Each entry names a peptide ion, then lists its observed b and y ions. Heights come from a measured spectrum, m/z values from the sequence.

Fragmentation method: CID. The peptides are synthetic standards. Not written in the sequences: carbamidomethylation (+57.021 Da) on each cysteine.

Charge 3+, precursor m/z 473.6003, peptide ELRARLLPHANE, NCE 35
148.060[3] = y1; 200.121[1] = b3^2; 243.134[2] = b2; 262.103[9] = y2
284.130[1] = y5^2; 313.690[3] = b5^2; 333.140[5] = y3; 340.672[1] = y6^2
370.232[1] = b6^2; 397.214[1] = y7^2; 399.235[1] = b3; 426.774[12] = b7^2
470.199[1] = y4; 470.272[1] = b4; 475.264[2] = y8^2; 475.301[2] = b8^2
510.783[1] = y9^2; 543.830[100] = b9^2; 567.252[4] = y5; 579.349[73] = b10^2
588.833[1] = y10^2; 626.373[1] = b5; 636.370[16] = b11^2; 645.375[2] = y11^2
680.336[1] = y6; 739.457[1] = b6; 793.420[1] = y7; 852.541[1] = b7
949.521[1] = y8; 949.594[1] = b8

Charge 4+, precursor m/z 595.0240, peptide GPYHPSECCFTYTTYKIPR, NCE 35
175.119[1] = y1; 193.132[1] = y3^2; 226.143[2] = y5^3; 228.106[1] = b4^2
257.179[1] = y4^2; 272.172[5] = y2; 293.508[1] = y7^3; 318.145[1] = b3
320.148[1] = b6^2; 338.711[1] = y5^2; 347.862[1] = y8^3; 381.545[2] = y9^3
384.669[6] = b7^2; 385.256[5] = y3; 389.235[2] = y6^2; 430.568[6] = y10^3
439.758[8] = y7^2; 455.204[21] = b4; 464.685[21] = b8^2; 483.911[13] = y11^3
513.351[4] = y4; 521.290[24] = y8^2; 537.255[30] = y12^3; 544.700[35] = b9^2
552.257[5] = b5; 571.814[84] = y9^2; 580.269[3] = y13^3; 609.280[5] = y14^3
618.234[16] = b10^2; 639.289[3] = b6; 641.631[51] = y15^3; 645.348[100] = y10^2
668.758[3] = b11^2; 676.414[2] = y5; 687.317[2] = y16^3; 702.641[1] = b17^3
725.363[66] = y11^2; 734.992[5] = b18^3; 750.290[6] = b12^2; 768.331[21] = b7
774.022[2] = y18^3; 777.462[6] = y6; 800.813[2] = b13^2; 805.379[18] = y12^2
851.337[1] = b14^2; 878.509[2] = y7; 913.416[1] = y14^2; 928.362[6] = b8
932.869[1] = b15^2; 961.942[5] = y15^2; 1030.472[1] = y16^2; 1041.573[1] = y8
1053.458[1] = b17^2; 1088.392[2] = b9; 1160.530[1] = y18^2; 1235.461[1] = b10

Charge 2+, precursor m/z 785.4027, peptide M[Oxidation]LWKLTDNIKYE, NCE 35
261.127[4] = b2; 311.124[19] = y2; 391.190[1] = y6^2; 395.220[1] = b6^2
439.219[27] = y3; 447.206[20] = b3; 452.733[1] = b7^2; 498.256[1] = y8^2
509.755[4] = b8^2; 552.303[8] = y4; 562.303[1] = y9^2; 566.297[5] = b9^2
575.301[5] = b4; 630.344[9] = b10^2; 655.343[13] = y10^2; 666.346[38] = y5
688.385[13] = b5; 711.876[100] = b11^2; 711.885[100] = y11^2; 789.433[1] = b6
882.420[13] = y7; 904.460[44] = b7; 995.504[17] = y8; 1018.503[11] = b8
1123.599[14] = y9; 1131.587[68] = b9; 1259.682[22] = b10; 1309.679[8] = y10
1422.745[1] = b11; 1422.763[1] = y11

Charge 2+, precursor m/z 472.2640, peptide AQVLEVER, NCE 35
175.119[8] = y1; 200.103[56] = b2; 299.171[38] = b3; 304.162[6] = y2
323.182[1] = y5^2; 372.716[2] = y6^2; 403.230[12] = y3; 412.255[13] = b4
436.745[5] = y7^2; 532.273[31] = y4; 541.298[6] = b5; 640.366[3] = b6
645.357[83] = y5; 744.425[100] = y6; 769.409[4] = b7; 872.484[1] = y7

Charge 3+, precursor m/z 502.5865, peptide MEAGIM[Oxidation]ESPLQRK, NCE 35
147.113[1] = y1; 216.140[1] = y3^2; 261.090[13] = b2; 303.214[1] = y2
321.208[1] = y5^2; 332.127[3] = b3; 364.724[6] = y6^2; 389.149[2] = b4
429.246[1] = y7^2; 431.272[1] = y3; 502.763[1] = y8^2; 544.357[1] = y4
559.305[2] = y9^2; 587.816[9] = y10^2; 623.335[100] = y11^2; 641.409[2] = y5
649.268[1] = b6; 680.323[1] = b12^2; 687.856[42] = y12^2; 728.441[1] = y6
778.311[2] = b7; 857.484[1] = y7; 865.343[1] = b8; 962.396[1] = b9
1004.519[1] = y8; 1117.603[1] = y9